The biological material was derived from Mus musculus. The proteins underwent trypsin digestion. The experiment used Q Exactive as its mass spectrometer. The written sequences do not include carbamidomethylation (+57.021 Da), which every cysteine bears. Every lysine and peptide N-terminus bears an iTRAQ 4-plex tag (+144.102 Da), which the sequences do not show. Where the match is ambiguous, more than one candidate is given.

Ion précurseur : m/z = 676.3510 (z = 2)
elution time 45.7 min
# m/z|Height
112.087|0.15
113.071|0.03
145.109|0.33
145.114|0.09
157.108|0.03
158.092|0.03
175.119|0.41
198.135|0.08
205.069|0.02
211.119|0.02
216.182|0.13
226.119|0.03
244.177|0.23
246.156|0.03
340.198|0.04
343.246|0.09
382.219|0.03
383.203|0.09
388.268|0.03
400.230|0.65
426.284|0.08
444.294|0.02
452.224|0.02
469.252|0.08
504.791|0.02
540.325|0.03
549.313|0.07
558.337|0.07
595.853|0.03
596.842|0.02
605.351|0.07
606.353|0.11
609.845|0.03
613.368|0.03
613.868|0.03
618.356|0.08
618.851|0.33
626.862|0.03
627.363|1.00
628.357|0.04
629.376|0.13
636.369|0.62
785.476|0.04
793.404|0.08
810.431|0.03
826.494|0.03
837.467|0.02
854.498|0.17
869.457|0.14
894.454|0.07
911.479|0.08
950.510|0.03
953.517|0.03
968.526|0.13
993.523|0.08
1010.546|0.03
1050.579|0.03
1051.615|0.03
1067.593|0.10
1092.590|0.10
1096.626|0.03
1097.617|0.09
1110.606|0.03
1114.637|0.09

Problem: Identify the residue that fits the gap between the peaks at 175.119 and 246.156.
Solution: The residue mass of alanine (A) is 71.037, which matches the gap of 71.037.

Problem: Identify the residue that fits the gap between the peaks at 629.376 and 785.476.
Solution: They sit 156.100 apart, and that matches arginine (R) (residue mass 156.101).

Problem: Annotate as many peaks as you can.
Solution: y1 at 175.119, y2 at 246.156, y4 at 400.230, b1 at 244.177, b2 at 343.246, b3 at 444.294, b4 at 558.337, b5 at 629.376, b6 at 785.476, y1-H2O at 157.108, y1-NH3 at 158.092, y4-H2O at 382.219, y4-NH3 at 383.203, y5-H3PO4 at 469.252, y8-H3PO4 at 810.431, y9-H3PO4 at 911.479, y10-H3PO4 at 1010.546, b3-H2O at 426.284, b4-H2O at 540.325, b7-H3PO4 at 854.498, b9-H3PO4^2+ at 504.791, a1 at 216.182, p-H3PO4^2+ at 627.363, PGA internal at 226.119, immonium R-NH3 at 112.087, cleaved tag at 145.109

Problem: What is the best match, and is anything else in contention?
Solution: VVTNARS(ph)PGAR (prob. 99%)

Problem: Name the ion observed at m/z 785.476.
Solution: That peak, m/z 785.476, is b6: the first 6 residues (VVTNAR), charge 1+.

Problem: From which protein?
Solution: Scaffold attachment factor B1 (Safb, D3YXK2), residues 459 to 469 (other genes whose proteins hold it: 2).